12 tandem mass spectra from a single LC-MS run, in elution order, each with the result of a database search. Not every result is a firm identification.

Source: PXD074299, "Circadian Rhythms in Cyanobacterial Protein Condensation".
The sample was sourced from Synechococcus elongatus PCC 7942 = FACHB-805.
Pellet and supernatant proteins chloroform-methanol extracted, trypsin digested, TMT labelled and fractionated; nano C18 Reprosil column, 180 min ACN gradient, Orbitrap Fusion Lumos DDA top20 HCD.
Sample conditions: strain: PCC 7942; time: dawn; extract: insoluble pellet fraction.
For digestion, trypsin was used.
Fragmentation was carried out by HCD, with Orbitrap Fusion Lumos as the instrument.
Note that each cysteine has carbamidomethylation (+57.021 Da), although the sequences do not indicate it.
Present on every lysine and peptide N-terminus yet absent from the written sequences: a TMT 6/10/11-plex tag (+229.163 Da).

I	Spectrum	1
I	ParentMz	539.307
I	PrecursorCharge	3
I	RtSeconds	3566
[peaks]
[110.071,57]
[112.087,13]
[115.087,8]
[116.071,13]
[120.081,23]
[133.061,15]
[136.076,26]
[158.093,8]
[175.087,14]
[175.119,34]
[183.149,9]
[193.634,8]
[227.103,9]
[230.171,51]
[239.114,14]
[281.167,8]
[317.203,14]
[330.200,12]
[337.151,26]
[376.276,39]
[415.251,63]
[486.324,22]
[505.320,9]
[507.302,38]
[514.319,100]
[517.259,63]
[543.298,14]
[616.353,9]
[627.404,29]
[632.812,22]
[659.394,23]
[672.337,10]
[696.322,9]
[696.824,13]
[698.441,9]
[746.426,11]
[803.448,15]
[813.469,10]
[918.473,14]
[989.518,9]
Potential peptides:
* GQVIADGSAT[Dehydrated]EK	medium, 75%
* GQVIADGS[Dehydrated]ATEK	very low, 10%
Labelled peaks (top candidate):
230.171,cleaved tag
330.200,y4++
376.276,y1
415.251,b2
486.324,a3
505.320,y2
514.319,b3
627.404,b4
659.394,y4
698.441,b5
746.426,y5
803.448,y6
813.469,b6
918.473,y7
989.518,y8

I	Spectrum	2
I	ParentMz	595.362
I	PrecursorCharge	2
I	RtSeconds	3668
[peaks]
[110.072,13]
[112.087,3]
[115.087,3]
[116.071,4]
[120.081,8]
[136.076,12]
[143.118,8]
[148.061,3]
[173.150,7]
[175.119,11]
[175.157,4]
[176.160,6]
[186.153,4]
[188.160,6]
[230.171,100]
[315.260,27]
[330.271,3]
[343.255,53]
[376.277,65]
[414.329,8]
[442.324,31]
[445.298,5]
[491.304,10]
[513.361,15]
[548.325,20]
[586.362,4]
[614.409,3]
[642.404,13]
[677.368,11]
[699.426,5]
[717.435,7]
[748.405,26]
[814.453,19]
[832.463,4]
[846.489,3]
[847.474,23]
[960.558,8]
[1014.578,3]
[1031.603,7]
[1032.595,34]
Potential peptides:
* LVAEGN[Deamidated]K	high, 99%
Labelled peaks:
230.171,cleaved tag
315.260,a1
343.255,b1
376.277,y1
414.329,a2
442.324,b2
491.304,y2
513.361,b3
548.325,y3
586.362,precursor-H2O++
614.409,a4
642.404,b4
677.368,y4
699.426,b5
748.405,y5
814.453,b6
847.474,y6

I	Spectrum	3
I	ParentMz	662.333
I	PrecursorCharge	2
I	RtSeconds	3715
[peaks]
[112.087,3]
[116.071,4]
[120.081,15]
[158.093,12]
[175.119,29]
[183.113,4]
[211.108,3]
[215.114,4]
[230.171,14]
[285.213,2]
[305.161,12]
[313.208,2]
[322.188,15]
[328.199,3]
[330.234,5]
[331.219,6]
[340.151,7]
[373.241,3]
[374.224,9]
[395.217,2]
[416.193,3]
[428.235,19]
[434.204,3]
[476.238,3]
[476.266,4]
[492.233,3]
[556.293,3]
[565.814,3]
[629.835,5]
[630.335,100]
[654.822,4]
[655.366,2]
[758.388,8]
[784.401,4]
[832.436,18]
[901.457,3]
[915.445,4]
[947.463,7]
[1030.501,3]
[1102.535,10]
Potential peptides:
* M[Oxidation]N[Deamidated]QVEMLGR	high, 99%
Labelled peaks:
112.087,immonium R-NH3
158.093,y1-NH3
175.119,y1
215.114,y2-NH3
230.171,cleaved tag
328.199,y3-NH3
428.235,b2-CH4SO
476.266,y4
492.233,b2
556.293,b3-CH4SO
630.335,precursor-CH4SO++
655.366,b4-CH4SO
784.401,b5-CH4SO
832.436,y7
915.445,b6-CH4SO
947.463,y8

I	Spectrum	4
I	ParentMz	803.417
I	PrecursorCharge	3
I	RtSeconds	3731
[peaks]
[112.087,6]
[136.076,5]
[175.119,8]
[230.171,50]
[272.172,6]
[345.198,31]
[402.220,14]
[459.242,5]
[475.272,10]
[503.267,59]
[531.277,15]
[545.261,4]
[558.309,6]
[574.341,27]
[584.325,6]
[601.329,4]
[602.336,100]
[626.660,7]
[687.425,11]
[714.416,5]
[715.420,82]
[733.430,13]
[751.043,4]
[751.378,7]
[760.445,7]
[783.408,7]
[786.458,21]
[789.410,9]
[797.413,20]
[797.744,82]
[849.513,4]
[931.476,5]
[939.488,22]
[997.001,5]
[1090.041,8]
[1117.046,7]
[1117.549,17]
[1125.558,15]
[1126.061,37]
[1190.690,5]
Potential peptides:
* WN[Deamidated]SGREEEGGNLGYKPR	fairly high, 95%
Labelled peaks:
112.087,immonium R-NH3
136.076,immonium Y
175.119,y1
230.171,cleaved tag
272.172,y2
531.277,b2
545.261,b7++
626.660,y15+++
789.410,y12++
797.413,precursor-H2O+++
797.744,precursor-NH3+++
849.513,y5
939.488,y15++
997.001,y16++
1190.690,y9

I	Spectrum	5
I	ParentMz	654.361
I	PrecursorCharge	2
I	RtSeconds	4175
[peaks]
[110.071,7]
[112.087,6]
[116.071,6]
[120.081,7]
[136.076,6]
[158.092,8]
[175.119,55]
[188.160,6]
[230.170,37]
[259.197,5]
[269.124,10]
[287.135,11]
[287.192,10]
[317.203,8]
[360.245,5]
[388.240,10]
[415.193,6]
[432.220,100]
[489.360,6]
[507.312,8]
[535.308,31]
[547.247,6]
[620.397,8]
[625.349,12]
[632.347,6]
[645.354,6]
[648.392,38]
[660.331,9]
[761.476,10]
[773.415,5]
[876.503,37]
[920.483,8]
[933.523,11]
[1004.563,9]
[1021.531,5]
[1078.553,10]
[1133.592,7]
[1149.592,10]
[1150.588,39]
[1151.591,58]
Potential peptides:
* GTFIIN[Deamidated]GAER	high, 99%
Labelled peaks:
112.087,immonium R-NH3
120.081,immonium F
158.092,y1-NH3
175.119,y1
230.170,cleaved tag
259.197,a1
287.135,y2-NH3
287.192,b1
360.245,a2
388.240,b2
415.193,y4-NH3
432.220,y4
507.312,a3
535.308,b3
547.247,y5
620.397,a4
645.354,precursor-H2O++
648.392,b4
660.331,y6
761.476,b5
773.415,y7
876.503,b6
920.483,y8
933.523,b7
1004.563,b8
1021.531,y9

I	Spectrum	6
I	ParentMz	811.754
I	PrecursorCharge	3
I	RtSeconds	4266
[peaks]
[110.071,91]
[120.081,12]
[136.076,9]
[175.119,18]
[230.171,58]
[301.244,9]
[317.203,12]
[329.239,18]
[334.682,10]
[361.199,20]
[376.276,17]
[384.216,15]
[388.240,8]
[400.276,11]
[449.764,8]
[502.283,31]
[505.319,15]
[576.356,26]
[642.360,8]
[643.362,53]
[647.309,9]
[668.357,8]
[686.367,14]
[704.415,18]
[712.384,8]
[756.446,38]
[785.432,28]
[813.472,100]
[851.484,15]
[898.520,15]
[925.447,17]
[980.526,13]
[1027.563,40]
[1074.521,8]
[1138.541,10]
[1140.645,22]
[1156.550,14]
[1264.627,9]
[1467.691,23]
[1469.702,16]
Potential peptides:
* SGQPSVLELH[Oxidation]CEFQAEK	medium, 70%
Labelled peaks:
110.071,immonium H
120.081,immonium F
230.171,cleaved tag
317.203,b1
376.276,y1
502.283,b3
505.319,y2
576.356,y3
647.309,y8++
668.357,b5-H2O
686.367,b5
704.415,y4
785.432,b6
851.484,y5
898.520,b7
980.526,y6
1027.563,b8
1140.645,b9

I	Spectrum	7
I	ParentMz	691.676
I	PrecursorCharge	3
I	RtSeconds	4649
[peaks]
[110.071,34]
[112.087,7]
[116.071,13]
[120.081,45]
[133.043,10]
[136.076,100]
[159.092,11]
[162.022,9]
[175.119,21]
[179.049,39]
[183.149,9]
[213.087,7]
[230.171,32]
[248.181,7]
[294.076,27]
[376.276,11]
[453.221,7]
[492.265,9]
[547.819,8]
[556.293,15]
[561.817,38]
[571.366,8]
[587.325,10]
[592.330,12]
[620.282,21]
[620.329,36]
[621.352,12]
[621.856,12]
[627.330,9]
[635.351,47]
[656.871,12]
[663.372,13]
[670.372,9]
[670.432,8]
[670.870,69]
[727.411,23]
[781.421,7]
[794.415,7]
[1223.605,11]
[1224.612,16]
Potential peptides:
* LRPHPYEFALYYDC	fairly high, 90%
Labelled peaks:
110.071,immonium H
112.087,immonium R-NH3
120.081,immonium F
133.043,immonium C(cam)
136.076,immonium Y
179.049,y1
230.171,cleaved tag
294.076,y2
561.817,b7++
635.351,b8++
670.870,b9++
727.411,b10++

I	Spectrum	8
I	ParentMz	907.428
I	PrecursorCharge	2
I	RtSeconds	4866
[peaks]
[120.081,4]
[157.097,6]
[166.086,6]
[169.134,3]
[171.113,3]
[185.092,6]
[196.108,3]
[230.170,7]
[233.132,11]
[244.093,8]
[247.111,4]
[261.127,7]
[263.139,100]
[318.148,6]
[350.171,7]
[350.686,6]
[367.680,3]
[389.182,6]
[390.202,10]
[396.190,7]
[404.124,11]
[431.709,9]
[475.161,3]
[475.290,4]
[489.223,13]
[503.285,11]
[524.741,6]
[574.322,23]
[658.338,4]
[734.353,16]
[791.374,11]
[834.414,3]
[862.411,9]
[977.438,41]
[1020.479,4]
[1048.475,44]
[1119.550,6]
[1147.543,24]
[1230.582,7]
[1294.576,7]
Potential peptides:
* CIACGADAVM[Oxidation]IGSPF	high, 99%
Labelled peaks:
120.081,immonium F
157.097,internal-SP-CO
166.086,y1
171.113,internal-AV
185.092,internal-SP
230.170,cleaved tag
233.132,internal-M[Oxidation]I-CO
244.093,internal-GAD
247.111,internal-VM[Oxidation]
261.127,internal-M[Oxidation]I
263.139,y2
318.148,internal-AVM[Oxidation]
350.171,y3
389.182,y4-H2O
390.202,b1
404.124,internal-CGAD
475.290,a2
503.285,b2
574.322,b3
734.353,b4
791.374,b5
834.414,a6
862.411,b6
977.438,b7
1020.479,a8
1048.475,b8
1119.550,a9
1147.543,b9
1230.582,b10-CH4SO
1294.576,b10

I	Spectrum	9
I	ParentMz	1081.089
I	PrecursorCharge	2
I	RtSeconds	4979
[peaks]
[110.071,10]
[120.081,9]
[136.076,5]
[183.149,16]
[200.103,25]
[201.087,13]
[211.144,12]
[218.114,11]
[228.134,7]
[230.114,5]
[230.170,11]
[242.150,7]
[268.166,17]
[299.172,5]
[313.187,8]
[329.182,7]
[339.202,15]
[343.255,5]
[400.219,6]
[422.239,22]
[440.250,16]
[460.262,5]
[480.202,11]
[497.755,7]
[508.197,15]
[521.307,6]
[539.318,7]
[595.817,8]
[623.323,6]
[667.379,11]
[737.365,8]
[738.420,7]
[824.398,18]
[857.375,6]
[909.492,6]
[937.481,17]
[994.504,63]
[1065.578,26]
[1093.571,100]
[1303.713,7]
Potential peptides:
* ETYNSLGVPIGATVQAIQA	high, 99%
Labelled peaks:
136.076,immonium Y
183.149,internal-PI-CO
200.103,y2-H2O
201.087,y2-NH3
211.144,internal-PI
218.114,y2
228.134,internal-VQ
230.114,internal-GAT
230.170,cleaved tag
242.150,internal-IQ
268.166,internal-PIG
299.172,internal-VQA
313.187,y3-H2O
329.182,internal-TVQ
339.202,internal-PIGA
400.219,internal-ATVQ
440.250,internal-PIGAT
460.262,b2
539.318,internal-PIGATV
623.323,b3
737.365,b4
824.398,b5
909.492,a6
937.481,b6
994.504,b7
1065.578,a8
1093.571,b8
1303.713,b10

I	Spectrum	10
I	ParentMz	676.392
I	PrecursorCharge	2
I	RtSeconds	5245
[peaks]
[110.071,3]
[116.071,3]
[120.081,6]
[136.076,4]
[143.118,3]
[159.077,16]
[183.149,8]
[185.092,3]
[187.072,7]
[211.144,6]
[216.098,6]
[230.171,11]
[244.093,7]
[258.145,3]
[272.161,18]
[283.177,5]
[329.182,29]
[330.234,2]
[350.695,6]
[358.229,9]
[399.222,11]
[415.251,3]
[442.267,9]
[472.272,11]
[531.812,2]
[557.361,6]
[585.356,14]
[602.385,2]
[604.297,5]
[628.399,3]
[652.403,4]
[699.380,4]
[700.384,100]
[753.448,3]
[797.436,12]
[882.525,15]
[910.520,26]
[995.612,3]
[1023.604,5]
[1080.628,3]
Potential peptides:
* QGGLDPLLGLS[Dehydrated]A	fairly high, 85%
Labelled peaks:
159.077,y2
183.149,internal-PL-CO
211.144,internal-PL
230.171,cleaved tag
272.161,y3
329.182,y4
330.234,a1
358.229,b1
415.251,b2
442.267,y5
472.272,b3
557.361,a4
585.356,b4
652.403,y7
700.384,b5
797.436,b6
882.525,a7
910.520,b7
995.612,a8
1023.604,b8
1080.628,b9

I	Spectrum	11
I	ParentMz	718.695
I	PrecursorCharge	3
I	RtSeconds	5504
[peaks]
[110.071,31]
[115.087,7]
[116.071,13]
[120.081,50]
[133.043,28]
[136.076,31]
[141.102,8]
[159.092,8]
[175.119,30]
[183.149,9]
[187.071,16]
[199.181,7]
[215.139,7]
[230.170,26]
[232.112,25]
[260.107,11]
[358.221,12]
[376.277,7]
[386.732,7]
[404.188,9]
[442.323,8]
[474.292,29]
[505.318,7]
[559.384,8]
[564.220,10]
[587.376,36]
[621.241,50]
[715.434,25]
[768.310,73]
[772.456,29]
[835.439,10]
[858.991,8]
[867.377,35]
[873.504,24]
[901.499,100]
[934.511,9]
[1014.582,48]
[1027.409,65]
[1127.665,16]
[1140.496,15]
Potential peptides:
* PFIQGELICVFGCGGDR	high, 99%
Labelled peaks:
120.081,immonium F
133.043,immonium C(cam)
175.119,y1
187.071,internal-GE
230.170,cleaved tag
232.112,internal-CV-CO
260.107,internal-CV
404.188,y4
474.292,b2
559.384,a3
564.220,y5
587.376,b3
621.241,y6
715.434,b4
768.310,y7
772.456,b5
867.377,y8
873.504,a6
901.499,b6
1014.582,b7
1027.409,y9
1127.665,b8
1140.496,y10

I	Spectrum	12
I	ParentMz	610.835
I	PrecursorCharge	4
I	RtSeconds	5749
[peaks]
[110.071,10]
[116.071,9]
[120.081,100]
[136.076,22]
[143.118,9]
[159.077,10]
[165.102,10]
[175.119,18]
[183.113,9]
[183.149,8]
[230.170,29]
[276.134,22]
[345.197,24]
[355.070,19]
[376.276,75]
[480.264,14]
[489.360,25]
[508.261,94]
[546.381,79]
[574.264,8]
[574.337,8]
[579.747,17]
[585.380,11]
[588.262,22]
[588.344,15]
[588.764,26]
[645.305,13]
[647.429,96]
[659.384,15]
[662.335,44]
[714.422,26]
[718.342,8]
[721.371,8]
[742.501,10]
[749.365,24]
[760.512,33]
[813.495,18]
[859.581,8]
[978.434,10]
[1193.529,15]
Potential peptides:
* DYPGSNN[Deamidated]GTGLFQVLTGLK	medium, 80%
* DYPGSN[Deamidated]NGTGLFQVLTGLK	very low, 10%
Labelled peaks (top candidate):
120.081,immonium F
136.076,immonium Y
159.077,internal-GT
230.170,cleaved tag
276.134,internal-FQ
345.197,b1
376.276,y1
480.264,a2
489.360,y2
508.261,b2
546.381,y3
647.429,y4
662.335,b4
721.371,a5
742.501,y5-H2O
749.365,b5
760.512,y5
859.581,y6
978.434,b7
1193.529,b10